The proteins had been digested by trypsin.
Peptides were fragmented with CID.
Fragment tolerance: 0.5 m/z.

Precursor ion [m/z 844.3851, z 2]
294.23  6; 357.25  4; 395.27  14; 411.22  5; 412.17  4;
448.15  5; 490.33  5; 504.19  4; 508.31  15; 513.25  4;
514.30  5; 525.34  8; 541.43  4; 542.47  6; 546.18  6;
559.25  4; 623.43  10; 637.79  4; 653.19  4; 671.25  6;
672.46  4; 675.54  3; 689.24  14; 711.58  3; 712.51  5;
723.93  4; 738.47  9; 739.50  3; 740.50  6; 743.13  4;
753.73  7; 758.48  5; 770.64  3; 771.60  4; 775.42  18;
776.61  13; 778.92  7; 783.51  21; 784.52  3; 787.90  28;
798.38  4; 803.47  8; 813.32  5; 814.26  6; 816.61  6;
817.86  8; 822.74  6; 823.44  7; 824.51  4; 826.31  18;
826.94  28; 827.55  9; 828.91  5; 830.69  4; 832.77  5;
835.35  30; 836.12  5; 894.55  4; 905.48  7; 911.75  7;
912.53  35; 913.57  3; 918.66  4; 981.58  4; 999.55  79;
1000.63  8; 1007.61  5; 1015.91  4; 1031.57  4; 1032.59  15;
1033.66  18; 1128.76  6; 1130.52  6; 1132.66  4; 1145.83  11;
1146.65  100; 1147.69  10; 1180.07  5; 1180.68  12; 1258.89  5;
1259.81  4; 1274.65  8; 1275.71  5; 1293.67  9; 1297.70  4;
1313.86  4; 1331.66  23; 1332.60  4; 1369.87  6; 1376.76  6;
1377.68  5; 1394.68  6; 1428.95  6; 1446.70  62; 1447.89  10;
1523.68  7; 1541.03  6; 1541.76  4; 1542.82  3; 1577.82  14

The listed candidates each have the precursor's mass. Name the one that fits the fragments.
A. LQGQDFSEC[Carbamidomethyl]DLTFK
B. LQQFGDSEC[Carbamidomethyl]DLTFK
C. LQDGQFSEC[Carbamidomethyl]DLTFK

Option C, LQDGQFSEC[Carbamidomethyl]DLTFK. Matched ions (b and y): 19 for A, 17 for B and 23 for C.

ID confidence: 99%
Fragment matches:
294.23  y(2) +FK
395.27  y(3) +T
508.31  y(4) +L
623.43  y(5) +D
783.51  y(6) +C[Carbamidomethyl]
912.53  y(7) +E
999.55  y(8) +S
1146.65  y(9) +F
1274.65  y(10) +Q
1331.66  y(11) +G
1446.70  y(12) +D
723.93  y(12)++
787.90  y(13)++ +Q
357.25  b(3) +LQD
542.47  b(5) +GQ
905.48  b(8) +FSE
1180.68  b(10) +C[Carbamidomethyl]D
1293.67  b(11) +L
1394.68  b(12) +T
1541.76  b(13) +F
490.33  y(4)-H2O
894.55  y(7)-H2O
981.58  y(8)-H2O
525.34  b(5)-NH3
758.48  b(7)-H2O
1376.76  b(12)-H2O
1523.68  b(13)-H2O
514.30  a(5)
835.35  p-H2O++
784.52  y(6) iso1
913.57  y(7) iso1
1000.63  y(8) iso1
1147.69  y(9) iso1
1332.60  y(11) iso1
1447.89  y(12) iso1
1542.82  b(13) iso1